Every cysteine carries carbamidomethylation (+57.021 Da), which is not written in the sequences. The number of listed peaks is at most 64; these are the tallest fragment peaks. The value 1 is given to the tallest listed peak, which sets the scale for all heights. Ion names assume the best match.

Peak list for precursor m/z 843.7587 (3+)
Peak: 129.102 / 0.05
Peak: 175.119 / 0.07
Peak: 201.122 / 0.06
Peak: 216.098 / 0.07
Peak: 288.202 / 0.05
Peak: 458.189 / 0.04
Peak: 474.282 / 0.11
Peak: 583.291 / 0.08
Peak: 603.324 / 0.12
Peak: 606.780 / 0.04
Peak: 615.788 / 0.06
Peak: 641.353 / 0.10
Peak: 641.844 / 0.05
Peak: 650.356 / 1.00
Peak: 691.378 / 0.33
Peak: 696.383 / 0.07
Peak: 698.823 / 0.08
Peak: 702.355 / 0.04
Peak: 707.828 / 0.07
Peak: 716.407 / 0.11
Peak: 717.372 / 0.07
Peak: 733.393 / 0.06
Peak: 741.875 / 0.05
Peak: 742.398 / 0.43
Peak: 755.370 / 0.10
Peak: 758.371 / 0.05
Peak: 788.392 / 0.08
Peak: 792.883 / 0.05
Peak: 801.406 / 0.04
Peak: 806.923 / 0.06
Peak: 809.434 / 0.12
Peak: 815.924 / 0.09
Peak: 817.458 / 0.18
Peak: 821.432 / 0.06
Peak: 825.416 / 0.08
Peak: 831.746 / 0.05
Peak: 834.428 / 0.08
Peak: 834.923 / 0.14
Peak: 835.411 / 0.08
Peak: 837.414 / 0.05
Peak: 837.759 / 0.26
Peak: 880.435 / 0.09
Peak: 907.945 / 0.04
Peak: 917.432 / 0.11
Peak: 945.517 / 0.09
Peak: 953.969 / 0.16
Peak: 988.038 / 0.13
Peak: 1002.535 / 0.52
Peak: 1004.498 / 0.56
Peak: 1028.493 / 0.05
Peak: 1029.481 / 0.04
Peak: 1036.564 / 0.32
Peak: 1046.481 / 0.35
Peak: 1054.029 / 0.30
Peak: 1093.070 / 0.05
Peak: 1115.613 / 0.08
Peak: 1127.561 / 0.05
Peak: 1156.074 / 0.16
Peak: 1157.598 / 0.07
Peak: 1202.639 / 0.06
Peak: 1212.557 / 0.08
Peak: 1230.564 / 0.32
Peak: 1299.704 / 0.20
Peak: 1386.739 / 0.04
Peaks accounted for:
175.119  y1
201.122  int(SL)
216.098  b2
288.202  y2
474.282  y3
603.324  y4
606.780  b11-H2O^2
615.788  b11^2
641.353  y11-H2O^2
641.844  y11-NH3^2
650.356  y11^2
698.823  b13-H2O^2
707.828  b13^2
716.407  y5
733.393  y13-H2O^2
742.398  y13^2
755.370  b14-H2O^2
788.392  b7
792.883  b15^2
806.923  y14^2
817.458  y6
837.759  parent-H2O^3
917.432  b8
945.517  y7
1002.535  y8
1028.493  b19^2
1046.481  b9
1093.070  y19^2
1115.613  y9
1157.598  y20^2
1202.639  y10
1212.557  b11-H2O
1230.564  b11
1299.704  y11
1386.739  y12
Peptide matches: {"NTEMKIAEEPSPSLGQTLEWLR": "99%"}
Elemental formula: C110H177N29O37S; Calculated mass: 2528.2581 Da; Precursor mass error: -1.5 ppm; Cleavages seen: 17 of 21; Order taken from the database: N1-T2, M4-A7

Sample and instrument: Recorded for this sample: run type: standard. Fragmentation mode: HCD. Sample: chemically synthesised peptides.